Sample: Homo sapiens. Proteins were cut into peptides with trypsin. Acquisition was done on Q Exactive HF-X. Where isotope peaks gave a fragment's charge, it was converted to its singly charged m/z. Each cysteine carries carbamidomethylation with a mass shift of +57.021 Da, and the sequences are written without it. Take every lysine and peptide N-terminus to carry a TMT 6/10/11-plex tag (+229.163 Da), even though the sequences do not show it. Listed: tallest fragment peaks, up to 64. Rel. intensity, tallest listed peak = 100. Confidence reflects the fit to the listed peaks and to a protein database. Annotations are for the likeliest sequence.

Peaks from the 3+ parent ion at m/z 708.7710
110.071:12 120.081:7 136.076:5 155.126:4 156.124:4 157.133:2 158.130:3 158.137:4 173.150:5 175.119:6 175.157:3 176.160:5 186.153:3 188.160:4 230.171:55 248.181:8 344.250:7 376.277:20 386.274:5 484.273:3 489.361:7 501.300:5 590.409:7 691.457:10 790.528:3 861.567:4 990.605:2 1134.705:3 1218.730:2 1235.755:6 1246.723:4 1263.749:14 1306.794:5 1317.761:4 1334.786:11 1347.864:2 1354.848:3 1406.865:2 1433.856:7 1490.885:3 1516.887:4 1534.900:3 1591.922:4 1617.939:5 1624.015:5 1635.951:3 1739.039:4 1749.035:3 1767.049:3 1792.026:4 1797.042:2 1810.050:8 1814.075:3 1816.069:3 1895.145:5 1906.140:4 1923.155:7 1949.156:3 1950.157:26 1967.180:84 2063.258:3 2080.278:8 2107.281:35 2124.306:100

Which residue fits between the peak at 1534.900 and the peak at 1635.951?
Taking the difference yields 101.051, in agreement with threonine (T), residue mass 101.048.

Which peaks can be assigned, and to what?
136.076,imm Y
230.171,whole tag
376.277,y1
386.274,b1
484.273,b2-NH3
489.361,y2
501.300,b2
590.409,y3
691.457,y4
790.528,y5
861.567,y6
990.605,y7
1134.705,b5
1235.755,a6
1246.723,b6-NH3
1263.749,b6
1306.794,a7
1317.761,b7-NH3
1334.786,b7
1347.864,y8
1433.856,b8
1516.887,b9-H2O
1534.900,b9
1617.939,b10-H2O
1624.015,y10
1635.951,b10
1739.039,y11
1749.035,b11
2124.306,prec

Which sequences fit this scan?
RDYLKEAVTTLK (confidence 0.99)

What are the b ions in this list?
b1, b2, b5, b6, b7, b8, b9, b10 and b11.

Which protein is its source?
Leucine-rich PPR motif-containing protein, mitochondrial (LRPPRC, P42704), residues 1117 to 1128.

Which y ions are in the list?
y1, y2, y3, y4, y5, y6, y7, y8, y10 and y11.

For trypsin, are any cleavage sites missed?
The number of missed sites is 2: after R1 and K5.